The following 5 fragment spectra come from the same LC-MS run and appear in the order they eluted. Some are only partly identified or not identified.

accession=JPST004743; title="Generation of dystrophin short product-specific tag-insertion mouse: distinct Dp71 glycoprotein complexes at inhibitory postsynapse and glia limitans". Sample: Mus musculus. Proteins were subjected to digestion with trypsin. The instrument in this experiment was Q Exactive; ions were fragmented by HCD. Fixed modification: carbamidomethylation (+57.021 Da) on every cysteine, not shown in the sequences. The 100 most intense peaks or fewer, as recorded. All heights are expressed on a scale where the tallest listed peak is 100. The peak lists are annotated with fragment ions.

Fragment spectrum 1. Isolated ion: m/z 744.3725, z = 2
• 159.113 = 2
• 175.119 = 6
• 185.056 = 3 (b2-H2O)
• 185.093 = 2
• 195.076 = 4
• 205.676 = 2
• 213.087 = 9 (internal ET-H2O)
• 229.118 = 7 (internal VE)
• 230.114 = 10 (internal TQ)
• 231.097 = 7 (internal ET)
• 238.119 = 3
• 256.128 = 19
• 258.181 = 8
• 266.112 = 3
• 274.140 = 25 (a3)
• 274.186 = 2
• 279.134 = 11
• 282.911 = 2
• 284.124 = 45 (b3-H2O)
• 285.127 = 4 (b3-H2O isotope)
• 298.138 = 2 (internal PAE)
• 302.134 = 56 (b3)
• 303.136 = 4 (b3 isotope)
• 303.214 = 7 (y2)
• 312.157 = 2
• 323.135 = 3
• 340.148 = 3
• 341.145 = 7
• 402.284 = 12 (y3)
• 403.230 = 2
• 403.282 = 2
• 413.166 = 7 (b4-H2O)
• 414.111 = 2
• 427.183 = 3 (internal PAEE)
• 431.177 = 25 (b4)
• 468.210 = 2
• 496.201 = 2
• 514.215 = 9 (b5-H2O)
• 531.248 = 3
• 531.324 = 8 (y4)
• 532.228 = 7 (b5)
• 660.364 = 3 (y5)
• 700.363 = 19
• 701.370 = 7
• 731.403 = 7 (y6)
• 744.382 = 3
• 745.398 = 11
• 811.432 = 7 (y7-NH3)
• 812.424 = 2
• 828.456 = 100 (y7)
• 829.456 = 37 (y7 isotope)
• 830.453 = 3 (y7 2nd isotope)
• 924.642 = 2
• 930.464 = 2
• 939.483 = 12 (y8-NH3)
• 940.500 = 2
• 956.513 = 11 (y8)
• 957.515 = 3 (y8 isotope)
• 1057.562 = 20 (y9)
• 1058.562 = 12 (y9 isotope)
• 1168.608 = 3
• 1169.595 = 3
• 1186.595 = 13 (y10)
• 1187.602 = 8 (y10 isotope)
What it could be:
- [+27.9949]-SSVETQPAEEVRK: 0.80

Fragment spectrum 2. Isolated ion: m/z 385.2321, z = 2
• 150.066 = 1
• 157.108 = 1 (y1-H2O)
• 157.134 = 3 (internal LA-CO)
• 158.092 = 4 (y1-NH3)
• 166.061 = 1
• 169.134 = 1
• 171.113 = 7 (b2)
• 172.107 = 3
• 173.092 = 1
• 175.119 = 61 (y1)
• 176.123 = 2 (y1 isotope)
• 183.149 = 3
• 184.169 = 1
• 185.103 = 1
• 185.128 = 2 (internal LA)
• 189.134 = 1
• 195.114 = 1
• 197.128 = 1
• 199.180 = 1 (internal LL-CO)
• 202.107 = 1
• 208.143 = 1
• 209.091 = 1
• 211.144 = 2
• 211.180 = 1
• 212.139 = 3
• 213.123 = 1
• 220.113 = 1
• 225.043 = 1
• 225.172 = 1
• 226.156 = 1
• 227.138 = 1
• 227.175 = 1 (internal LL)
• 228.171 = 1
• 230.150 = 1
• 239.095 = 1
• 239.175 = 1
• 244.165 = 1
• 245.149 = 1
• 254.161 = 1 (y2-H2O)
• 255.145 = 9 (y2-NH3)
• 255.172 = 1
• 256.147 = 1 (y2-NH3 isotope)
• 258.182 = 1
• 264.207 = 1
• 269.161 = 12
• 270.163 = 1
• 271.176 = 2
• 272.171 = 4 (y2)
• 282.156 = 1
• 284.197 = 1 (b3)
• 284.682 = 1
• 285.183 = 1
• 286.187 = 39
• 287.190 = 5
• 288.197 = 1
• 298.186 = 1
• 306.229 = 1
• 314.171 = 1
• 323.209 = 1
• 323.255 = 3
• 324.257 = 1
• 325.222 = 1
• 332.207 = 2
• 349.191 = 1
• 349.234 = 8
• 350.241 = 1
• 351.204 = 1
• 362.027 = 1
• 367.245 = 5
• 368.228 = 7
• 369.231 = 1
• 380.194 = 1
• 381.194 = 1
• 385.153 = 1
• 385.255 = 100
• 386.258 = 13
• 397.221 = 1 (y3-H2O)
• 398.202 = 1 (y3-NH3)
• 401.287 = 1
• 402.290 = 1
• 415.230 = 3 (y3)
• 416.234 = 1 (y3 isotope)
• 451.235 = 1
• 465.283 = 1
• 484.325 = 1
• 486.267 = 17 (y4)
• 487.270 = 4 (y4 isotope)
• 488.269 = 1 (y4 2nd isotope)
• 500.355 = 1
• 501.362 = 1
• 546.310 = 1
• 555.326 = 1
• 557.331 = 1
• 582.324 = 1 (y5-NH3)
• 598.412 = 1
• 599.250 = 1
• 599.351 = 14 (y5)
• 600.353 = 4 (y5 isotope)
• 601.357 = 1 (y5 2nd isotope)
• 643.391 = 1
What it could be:
- GLLAE[+14.0157]PR: 0.75
- GLLAEPR[+14.0157]: 0.15

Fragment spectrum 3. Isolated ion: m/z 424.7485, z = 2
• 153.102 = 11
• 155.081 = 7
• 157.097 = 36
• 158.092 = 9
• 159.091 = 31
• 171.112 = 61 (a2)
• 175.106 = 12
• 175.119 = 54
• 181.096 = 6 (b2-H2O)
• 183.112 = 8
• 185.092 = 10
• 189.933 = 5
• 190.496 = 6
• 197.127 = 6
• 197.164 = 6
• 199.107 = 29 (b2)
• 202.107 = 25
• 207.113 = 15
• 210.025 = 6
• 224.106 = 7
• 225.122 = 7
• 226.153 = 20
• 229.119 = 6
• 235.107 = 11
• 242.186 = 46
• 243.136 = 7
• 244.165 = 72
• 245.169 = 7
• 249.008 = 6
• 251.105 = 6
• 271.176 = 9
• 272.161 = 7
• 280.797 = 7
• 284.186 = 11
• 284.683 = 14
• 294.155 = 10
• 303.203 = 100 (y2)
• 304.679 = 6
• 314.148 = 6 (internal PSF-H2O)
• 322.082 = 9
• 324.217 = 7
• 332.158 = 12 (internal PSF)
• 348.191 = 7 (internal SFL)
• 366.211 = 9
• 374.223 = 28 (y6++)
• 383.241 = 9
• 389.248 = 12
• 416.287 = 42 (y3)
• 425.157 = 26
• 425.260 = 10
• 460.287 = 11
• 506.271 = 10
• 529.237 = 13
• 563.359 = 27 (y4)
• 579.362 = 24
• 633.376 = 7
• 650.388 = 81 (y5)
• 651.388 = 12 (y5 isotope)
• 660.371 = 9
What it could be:
- TPSFLK[+27.9949]K: 0.55
- TPSFLKK[+27.9949]: 0.35

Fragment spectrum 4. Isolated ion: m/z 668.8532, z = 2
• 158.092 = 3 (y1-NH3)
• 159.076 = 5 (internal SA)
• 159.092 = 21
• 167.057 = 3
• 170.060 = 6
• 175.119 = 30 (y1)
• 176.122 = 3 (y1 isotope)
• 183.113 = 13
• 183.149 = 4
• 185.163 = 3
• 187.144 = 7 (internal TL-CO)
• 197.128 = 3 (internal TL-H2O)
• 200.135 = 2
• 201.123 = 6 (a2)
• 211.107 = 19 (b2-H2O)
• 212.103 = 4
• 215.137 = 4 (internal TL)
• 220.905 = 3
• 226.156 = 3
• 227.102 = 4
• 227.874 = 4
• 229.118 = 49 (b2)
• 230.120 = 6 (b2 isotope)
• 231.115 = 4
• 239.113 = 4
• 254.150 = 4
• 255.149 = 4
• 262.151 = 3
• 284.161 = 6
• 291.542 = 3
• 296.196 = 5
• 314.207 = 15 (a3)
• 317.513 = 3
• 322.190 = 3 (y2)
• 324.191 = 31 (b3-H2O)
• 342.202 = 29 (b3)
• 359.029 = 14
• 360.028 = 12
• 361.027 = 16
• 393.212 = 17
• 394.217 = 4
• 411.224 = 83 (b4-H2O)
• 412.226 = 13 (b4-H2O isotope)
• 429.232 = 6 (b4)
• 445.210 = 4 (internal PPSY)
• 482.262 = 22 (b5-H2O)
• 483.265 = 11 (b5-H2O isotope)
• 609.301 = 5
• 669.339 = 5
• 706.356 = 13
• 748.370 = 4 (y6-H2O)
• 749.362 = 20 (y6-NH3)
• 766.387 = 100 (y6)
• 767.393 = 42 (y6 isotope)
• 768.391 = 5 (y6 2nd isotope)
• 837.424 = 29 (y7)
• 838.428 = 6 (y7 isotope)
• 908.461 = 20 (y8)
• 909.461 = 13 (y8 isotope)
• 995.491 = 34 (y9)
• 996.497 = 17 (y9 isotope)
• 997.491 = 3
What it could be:
- [+27.9949]-VTLSAAPPSYFR: 0.90
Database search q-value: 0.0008

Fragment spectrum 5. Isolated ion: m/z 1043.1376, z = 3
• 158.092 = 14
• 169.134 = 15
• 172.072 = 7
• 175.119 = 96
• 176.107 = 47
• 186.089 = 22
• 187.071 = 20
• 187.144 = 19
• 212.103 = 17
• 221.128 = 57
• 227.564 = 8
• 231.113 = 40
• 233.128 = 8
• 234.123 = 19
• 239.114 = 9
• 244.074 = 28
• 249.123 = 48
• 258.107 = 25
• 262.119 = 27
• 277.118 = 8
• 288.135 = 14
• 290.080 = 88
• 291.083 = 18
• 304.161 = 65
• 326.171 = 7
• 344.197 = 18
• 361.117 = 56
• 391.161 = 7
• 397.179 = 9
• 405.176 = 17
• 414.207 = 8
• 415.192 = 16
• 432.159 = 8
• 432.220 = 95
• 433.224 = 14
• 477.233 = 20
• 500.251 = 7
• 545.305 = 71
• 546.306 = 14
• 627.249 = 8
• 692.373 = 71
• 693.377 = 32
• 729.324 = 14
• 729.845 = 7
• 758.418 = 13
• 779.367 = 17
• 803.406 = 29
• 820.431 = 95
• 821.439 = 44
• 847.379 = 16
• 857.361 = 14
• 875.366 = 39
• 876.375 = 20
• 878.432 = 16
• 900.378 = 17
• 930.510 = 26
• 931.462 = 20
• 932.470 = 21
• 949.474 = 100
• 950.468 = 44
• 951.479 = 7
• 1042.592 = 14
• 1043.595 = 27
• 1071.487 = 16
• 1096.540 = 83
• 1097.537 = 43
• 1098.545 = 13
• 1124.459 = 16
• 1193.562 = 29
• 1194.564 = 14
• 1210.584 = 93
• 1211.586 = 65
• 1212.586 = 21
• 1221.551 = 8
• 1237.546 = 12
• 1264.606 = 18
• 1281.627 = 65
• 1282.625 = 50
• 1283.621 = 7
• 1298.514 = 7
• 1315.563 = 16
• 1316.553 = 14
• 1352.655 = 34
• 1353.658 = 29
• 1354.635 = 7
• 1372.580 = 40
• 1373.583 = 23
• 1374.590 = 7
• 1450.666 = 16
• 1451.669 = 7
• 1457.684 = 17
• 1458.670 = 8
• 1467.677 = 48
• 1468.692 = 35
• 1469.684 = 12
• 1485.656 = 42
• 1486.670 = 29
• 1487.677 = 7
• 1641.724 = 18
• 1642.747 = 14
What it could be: none found